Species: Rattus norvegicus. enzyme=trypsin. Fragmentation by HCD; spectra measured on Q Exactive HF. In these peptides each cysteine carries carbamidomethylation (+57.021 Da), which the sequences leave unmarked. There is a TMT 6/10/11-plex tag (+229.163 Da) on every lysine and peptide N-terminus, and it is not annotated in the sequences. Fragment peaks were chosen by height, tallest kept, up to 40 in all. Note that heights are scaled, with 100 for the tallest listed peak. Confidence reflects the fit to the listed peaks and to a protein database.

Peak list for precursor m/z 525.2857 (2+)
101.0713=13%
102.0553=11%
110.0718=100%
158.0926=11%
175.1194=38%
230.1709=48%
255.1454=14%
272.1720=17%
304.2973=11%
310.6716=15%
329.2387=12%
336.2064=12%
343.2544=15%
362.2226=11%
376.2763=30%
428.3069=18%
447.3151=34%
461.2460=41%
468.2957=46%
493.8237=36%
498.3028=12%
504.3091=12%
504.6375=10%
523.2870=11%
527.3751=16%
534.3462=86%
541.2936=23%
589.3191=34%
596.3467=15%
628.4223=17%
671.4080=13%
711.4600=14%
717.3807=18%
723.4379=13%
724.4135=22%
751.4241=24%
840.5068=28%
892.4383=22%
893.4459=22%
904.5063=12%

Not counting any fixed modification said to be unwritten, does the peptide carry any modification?
Negative.

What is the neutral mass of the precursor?
A neutral mass of 1048.557 Da follows from (m/z − 1.00728) × 2.

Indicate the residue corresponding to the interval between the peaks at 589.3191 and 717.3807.
It works out to 128.0616, which fits glutamine (Q) (residue mass 128.0586).

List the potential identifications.
1) LMDQASR (good, 90%)

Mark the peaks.
Q immonium = 101.0713 | y1-NH3 = 158.0926 | y1 = 175.1194 | whole tag = 230.1709 | b1 = 343.2544 | y4 = 461.2460 | b3 = 589.3191 | b4 = 717.3807

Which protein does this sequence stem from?
N-alpha-acetyltransferase 11 (Naa11, Q4V8K3), residues 90 to 96; the same sequence is also encoded elsewhere (other genes: 4).

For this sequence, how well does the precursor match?
The calculated m/z equals 525.2842; accordingly, the error equals +2.9 ppm.